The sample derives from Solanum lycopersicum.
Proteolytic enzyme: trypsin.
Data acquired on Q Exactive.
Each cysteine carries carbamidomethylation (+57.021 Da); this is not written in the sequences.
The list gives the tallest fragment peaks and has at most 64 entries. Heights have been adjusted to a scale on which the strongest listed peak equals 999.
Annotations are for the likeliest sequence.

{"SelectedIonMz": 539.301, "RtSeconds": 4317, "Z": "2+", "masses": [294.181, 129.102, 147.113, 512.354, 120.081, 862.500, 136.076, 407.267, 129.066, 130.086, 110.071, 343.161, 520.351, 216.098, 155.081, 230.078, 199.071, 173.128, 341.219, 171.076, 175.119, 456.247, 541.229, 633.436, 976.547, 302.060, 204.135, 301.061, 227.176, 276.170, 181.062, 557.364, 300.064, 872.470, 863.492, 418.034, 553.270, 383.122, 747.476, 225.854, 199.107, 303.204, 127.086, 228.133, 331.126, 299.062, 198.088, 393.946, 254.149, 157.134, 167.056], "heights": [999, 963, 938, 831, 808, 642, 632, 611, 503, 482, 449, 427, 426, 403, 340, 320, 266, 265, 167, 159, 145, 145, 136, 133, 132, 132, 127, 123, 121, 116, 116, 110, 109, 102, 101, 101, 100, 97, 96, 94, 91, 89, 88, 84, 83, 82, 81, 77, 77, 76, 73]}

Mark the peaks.
| m/z | ion |
|---|---|
| 120.081 | F immonium |
| 129.102 | y1-H2O |
| 130.086 | y1-NH3 |
| 147.113 | y1 |
| 198.088 | b2-H2O |
| 199.071 | b2-NH3 |
| 216.098 | b2 |
| 227.176 | internal LL |
| 228.133 | internal NL |
| 230.078 | internal ND |
| 276.170 | y2-H2O |
| 294.181 | y2 |
| 331.126 | b3 |
| 341.219 | internal NLL |
| 343.161 | internal DNL |
| 407.267 | y3 |
| 456.247 | internal DNLL |
| 520.351 | y4 |
| 541.229 | b5-NH3 |
| 633.436 | y5 |
| 747.476 | y6 |
| 862.500 | y7 |
| 976.547 | y8 |

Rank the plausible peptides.
1. TNDNLLLFK (99%)

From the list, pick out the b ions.
b2 and b3.

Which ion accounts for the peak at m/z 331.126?
mz=331.126; ion=b3; description=the first 3 residues (TND), charge 1+

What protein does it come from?
Prolyl endopeptidase (A0A3Q7EYH9), residues 150 to 158.

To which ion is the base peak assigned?
You are looking at y2 at m/z 294.181, which corresponds to the last 2 residues (FK), charge 1+.